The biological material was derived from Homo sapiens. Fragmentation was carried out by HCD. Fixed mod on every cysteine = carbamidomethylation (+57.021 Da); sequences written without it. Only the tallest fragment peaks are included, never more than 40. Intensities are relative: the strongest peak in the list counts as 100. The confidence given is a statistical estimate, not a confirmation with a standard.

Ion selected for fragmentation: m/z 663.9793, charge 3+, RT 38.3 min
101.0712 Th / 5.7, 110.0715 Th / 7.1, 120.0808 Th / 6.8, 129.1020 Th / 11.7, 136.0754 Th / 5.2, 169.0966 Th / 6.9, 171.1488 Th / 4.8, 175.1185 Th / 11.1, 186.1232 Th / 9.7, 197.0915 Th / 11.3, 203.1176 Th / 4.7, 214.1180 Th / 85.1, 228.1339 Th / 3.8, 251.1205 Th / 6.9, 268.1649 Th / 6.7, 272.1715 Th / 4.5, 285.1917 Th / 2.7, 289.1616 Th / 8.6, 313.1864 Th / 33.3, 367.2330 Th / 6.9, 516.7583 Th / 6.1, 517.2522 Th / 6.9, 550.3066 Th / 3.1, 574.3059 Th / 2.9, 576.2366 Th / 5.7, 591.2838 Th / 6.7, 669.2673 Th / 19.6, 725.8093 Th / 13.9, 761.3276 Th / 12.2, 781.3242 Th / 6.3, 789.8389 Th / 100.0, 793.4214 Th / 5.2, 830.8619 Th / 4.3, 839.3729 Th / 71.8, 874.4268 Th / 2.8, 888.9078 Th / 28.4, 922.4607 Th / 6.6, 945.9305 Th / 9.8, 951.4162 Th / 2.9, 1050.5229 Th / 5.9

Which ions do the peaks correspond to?
imm(Q)	101.0712
y1	175.1185
a2	186.1232
b2-NH3	197.0915
b2	214.1180
internal-VGA	228.1339
a3	285.1917
y2	289.1616
b3	313.1864
y4	574.3059
y8²⁺	576.2366
y10²⁺	669.2673
y11²⁺	725.8093
y12²⁺	761.3276
y13-NH3²⁺	781.3242
y13²⁺	789.8389
y14-NH3²⁺	830.8619
y14²⁺	839.3729
y15²⁺	888.9078
y16²⁺	945.9305

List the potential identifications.
VNVVGALGECCQERENR
Conf.: very high, 99%

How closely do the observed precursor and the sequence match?
The theoretical m/z is 663.9792, which gives an error of +0.2 ppm.

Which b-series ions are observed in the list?
b2 and b3.

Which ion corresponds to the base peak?
That peak, m/z 789.8389, is y13²⁺: the last 13 residues (GALGECCQERENR), charge 2+.

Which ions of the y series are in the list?
y1, y2, y4, y8, y10, y11, y12, y13, y14, y15 and y16.